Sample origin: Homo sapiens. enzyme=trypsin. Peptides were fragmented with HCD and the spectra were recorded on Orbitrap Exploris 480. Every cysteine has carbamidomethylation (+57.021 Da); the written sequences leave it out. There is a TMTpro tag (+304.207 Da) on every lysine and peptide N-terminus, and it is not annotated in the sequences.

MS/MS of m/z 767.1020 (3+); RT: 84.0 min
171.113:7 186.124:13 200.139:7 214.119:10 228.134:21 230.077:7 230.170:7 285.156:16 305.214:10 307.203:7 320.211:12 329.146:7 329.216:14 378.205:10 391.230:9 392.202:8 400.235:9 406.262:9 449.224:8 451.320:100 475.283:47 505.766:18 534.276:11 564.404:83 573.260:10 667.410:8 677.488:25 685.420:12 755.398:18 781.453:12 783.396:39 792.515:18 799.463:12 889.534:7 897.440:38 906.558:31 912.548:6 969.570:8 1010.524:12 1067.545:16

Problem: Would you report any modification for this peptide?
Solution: Reportable modification: yes; phosphorylation on S2.

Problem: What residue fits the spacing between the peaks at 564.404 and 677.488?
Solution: Delta = 113.084; match: leucine or isoleucine (L/I) (residue mass 113.084).

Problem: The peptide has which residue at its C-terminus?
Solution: K, that is, lysine.

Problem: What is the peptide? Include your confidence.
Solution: TS[+79.9663]PINLGLNVNDLLK - near certain

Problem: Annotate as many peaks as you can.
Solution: {"y1": 451.320, "y2": 564.404, "y3": 677.488, "y4": 792.515, "y5": 906.558, "b1": 406.262, "b2": 573.260, "b4": 783.396, "b5": 897.440, "b6": 1010.524, "b7": 1067.545, "y5-NH3": 889.534, "b2-H3PO4": 475.283, "b4-H3PO4": 685.420, "b5-H3PO4": 799.463, "b6-H3PO4": 912.548, "b7-H3PO4": 969.570, "a4": 755.398, "int(LG)": 171.113, "int(NV-CO)": 186.124, "int(IN-CO)": 200.139, "int(NV)": 214.119, "int(IN)": 228.134, "int(ND)": 230.077, "int(NLG)": 285.156, "int(VND)": 329.146, "intact tag": 305.214}

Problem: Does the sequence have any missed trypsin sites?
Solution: None.